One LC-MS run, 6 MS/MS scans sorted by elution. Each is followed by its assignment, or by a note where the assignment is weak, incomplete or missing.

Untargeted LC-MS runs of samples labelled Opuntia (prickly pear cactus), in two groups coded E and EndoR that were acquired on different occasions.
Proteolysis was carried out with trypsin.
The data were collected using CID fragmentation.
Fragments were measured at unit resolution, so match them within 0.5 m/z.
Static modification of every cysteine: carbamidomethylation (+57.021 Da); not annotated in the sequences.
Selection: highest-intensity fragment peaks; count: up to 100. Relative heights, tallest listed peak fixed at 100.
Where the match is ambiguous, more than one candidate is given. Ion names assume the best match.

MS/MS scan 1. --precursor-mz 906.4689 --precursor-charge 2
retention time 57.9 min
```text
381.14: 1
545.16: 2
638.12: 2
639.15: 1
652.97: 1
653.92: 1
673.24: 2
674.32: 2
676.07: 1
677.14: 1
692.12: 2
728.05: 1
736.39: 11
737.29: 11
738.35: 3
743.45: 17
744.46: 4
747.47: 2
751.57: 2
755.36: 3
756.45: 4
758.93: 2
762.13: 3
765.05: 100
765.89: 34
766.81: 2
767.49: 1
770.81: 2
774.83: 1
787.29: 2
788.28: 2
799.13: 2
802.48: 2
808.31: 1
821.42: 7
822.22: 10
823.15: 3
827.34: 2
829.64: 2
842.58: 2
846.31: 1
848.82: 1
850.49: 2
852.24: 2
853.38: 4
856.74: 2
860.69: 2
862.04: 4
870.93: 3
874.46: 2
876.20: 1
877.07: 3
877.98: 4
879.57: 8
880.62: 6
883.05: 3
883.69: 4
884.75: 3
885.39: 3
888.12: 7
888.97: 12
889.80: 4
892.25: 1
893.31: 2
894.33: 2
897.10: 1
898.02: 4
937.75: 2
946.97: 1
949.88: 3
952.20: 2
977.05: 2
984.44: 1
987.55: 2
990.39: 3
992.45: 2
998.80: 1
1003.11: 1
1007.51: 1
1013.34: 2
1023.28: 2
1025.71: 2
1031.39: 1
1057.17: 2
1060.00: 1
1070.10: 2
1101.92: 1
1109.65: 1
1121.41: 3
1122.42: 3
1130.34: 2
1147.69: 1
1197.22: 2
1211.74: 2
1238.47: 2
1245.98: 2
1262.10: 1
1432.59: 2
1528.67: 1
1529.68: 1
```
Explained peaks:
545.16,y4+
888.97,y7+ +SEQ
990.39,y8+ +T
765.05,y13++
821.42,y14++ +L
877.98,y15++ +L
822.22,b8+
1122.42,b11-NH3+
823.15,b8+ isotope
889.80,y7+ isotope
Sequence: GLLPPNVMTSEQQIER
Certainty: 0.95
Lower-ranked matches: none
PTMs: none; Explained intensity: 37%; Cleavages seen: 6 of 15

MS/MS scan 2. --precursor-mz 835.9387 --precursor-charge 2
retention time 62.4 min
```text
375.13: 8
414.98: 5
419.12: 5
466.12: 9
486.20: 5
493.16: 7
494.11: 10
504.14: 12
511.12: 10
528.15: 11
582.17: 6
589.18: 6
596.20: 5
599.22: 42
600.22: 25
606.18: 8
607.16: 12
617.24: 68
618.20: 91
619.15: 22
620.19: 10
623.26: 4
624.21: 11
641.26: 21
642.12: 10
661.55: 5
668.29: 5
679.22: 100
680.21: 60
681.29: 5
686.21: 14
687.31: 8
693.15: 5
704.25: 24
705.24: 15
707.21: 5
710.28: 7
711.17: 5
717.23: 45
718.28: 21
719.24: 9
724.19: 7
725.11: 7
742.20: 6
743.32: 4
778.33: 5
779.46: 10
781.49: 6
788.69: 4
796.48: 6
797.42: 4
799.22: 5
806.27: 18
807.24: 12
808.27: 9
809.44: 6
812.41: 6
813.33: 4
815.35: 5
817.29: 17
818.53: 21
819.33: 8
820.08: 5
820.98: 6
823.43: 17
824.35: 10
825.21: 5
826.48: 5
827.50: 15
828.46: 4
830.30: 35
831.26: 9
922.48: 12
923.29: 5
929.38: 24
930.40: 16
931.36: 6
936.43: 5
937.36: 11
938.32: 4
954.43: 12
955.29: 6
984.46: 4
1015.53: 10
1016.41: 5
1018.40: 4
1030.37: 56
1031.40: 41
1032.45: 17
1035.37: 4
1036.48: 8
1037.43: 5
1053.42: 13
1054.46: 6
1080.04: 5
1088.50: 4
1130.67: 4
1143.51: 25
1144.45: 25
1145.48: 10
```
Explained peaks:
375.13,y3+ +AER
929.38,y8+
1030.37,y9+ +T
1143.51,y10+ +I
779.46,y14++
528.15,b5+
641.26,b6+ +I
742.20,b7+ +T
686.21,y6-NH3+
511.12,b5-NH3+
623.26,b6-H2O+
624.21,b6-NH3+
724.19,b7-H2O+
642.12,b6+ isotope
930.40,y8+ isotope
1031.40,y9+ isotope
Sequence: IGNNEITILVNDAER
Certainty: 0.20
Lower-ranked matches: IGNNEITIVLNDAER, probability 0.10
Two adjacent residues could be the other way round.

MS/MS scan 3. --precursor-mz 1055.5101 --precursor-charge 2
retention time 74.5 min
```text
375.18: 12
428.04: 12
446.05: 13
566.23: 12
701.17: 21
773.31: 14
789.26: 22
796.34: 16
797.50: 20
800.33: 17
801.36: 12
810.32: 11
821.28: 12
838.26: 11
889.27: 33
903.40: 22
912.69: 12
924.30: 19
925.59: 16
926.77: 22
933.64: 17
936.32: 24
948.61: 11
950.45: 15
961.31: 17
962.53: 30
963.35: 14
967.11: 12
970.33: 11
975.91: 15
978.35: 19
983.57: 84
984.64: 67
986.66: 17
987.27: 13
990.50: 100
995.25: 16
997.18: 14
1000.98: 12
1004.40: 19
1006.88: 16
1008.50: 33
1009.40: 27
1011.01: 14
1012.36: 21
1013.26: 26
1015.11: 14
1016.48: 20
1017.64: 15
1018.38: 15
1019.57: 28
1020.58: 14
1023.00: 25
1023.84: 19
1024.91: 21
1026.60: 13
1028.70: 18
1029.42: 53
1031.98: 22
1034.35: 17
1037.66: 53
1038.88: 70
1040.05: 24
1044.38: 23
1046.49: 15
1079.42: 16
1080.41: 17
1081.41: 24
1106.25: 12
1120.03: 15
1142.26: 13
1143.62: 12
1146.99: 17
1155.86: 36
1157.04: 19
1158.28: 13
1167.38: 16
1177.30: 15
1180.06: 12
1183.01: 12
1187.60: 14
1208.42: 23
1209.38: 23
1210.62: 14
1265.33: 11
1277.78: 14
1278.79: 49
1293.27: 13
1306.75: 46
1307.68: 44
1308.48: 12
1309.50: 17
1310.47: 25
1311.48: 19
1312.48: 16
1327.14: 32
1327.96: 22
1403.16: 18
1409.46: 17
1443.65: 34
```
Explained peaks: nothing assigned
Sequence: no peptide assigned

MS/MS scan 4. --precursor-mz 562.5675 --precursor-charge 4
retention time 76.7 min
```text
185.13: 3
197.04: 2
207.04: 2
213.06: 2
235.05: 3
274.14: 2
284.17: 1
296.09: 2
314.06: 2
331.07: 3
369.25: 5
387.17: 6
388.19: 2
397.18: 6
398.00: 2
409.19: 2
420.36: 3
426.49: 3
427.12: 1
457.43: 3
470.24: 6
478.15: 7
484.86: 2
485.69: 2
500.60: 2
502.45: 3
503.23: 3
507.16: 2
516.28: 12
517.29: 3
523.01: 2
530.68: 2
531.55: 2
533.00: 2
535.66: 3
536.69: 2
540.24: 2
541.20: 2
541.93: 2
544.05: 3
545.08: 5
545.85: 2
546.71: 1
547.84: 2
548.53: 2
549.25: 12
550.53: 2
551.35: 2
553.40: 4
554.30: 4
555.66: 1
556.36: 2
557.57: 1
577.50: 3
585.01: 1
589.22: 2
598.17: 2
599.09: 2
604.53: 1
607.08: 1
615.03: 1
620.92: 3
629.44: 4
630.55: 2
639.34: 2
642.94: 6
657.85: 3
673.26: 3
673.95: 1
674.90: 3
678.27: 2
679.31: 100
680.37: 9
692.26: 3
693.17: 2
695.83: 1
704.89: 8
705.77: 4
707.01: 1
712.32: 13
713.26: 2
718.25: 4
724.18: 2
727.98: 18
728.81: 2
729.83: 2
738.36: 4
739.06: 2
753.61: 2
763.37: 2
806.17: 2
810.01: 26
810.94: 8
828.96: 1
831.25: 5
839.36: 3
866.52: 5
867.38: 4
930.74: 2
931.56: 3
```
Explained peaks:
387.17,y3+ +IVR
516.28,y4+ +E
629.44,y5+ +L
839.36,y7+ +PL
679.31,y18+++
712.32,y19+++ +V
213.06,b2+ +IV
478.15,b5+ +GAH
704.89,b13++
810.01,b15++ +PL
388.19,y3+ isotope
517.29,y4+ isotope
630.55,y5+ isotope
Sequence: IVGAHFFSPAHIMPLLEIVR
Certainty: 0.95
Lower-ranked matches: none
PTMs: none; Explained intensity: 43%; Cleavages seen: 7 of 19

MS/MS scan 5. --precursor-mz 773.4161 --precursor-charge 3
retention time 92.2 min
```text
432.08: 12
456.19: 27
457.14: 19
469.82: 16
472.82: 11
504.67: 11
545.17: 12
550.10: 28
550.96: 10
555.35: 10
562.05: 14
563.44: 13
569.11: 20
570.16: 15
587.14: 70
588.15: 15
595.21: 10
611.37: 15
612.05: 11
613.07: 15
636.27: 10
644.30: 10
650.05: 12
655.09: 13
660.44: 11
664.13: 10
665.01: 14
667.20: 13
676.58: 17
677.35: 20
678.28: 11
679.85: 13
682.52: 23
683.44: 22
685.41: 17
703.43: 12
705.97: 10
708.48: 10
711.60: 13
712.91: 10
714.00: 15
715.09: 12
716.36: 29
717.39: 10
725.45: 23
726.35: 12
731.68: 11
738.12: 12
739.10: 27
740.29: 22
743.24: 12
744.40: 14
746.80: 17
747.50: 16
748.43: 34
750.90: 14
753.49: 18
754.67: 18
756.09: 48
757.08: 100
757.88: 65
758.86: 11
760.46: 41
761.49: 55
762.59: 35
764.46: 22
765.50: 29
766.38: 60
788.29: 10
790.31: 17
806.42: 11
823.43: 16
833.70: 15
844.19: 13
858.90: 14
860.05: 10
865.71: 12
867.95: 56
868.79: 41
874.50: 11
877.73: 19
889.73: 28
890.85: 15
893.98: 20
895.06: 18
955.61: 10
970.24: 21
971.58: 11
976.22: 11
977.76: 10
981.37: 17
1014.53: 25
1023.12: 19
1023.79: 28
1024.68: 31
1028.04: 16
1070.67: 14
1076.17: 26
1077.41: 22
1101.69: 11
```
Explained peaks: nothing assigned
Sequence: unassigned

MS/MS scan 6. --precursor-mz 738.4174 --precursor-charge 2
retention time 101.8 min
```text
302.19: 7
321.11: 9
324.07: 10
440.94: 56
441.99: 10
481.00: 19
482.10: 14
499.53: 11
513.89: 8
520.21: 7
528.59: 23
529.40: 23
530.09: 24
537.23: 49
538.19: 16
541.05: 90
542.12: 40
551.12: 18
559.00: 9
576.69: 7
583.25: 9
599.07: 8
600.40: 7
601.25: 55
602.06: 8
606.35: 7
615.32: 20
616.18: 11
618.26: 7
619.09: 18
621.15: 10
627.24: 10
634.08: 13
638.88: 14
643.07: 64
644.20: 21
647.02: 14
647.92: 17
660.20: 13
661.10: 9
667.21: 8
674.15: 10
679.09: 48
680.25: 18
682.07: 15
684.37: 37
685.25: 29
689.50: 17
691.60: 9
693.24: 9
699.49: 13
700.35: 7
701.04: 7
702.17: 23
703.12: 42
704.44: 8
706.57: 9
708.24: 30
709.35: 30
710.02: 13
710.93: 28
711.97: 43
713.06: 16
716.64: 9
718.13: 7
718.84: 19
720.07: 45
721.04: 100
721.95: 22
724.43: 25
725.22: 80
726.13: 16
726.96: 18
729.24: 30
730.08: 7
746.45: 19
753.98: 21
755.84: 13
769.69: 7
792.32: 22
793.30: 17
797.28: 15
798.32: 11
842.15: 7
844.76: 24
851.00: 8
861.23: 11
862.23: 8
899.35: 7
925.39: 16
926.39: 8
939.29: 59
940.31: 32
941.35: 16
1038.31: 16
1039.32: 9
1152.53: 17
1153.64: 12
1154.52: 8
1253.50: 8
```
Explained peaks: nothing assigned
Sequence: no reliable match